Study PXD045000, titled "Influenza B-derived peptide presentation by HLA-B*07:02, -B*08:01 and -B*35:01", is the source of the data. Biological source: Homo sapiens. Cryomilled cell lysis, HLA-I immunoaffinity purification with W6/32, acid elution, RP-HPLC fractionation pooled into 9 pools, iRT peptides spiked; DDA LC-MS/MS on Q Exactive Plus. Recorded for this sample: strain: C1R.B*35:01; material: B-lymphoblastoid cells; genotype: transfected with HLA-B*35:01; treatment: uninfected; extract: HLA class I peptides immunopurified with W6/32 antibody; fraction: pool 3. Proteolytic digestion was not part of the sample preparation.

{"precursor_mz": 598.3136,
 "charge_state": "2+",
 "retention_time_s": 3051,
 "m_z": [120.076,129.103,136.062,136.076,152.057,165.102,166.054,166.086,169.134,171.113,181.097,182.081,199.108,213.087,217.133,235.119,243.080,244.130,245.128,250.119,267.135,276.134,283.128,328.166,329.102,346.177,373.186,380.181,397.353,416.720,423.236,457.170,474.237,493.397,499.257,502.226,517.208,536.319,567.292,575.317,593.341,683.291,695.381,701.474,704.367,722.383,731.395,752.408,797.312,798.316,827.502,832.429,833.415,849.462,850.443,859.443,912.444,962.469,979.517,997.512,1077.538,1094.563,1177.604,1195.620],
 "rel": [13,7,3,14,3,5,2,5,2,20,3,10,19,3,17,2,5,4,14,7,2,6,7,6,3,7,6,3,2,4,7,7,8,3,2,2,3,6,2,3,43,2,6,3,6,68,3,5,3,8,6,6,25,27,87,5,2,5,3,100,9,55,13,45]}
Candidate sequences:
1. TPFQEGLRTF | 0.99
Mods: none; Elemental formula: C55H82N14O16; Theoretical neutral mass: 1194.6033 Da; Error: +7.8 ppm; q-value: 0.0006; Source protein: Caspase-9 (CASP9, P55211); Position in protein: 317-326; Organism: Homo sapiens; Precursor neutral mass: 1194.613 Da
Marked peaks:
- y1, 166.086
- a2, 171.113
- b2-H2O, 181.097
- b2, 199.108
- PF-CO internal, 217.133
- PF internal, 245.128
- y2, 267.135
- FQ internal, 276.134
- b3-H2O, 328.166
- b3, 346.177
- PFQ internal, 373.186
- y7-H2O^2, 416.720
- y3, 423.236
- b4, 474.237
- y8^2, 499.257
- y4, 536.319
- y5, 593.341
- y6-H2O, 704.367
- y6, 722.383
- y7-H2O, 832.429
- y7-NH3, 833.415
- y7, 850.443
- y8, 997.512
- y9-NH3, 1077.538
- y9, 1094.563
- precursor, 1195.620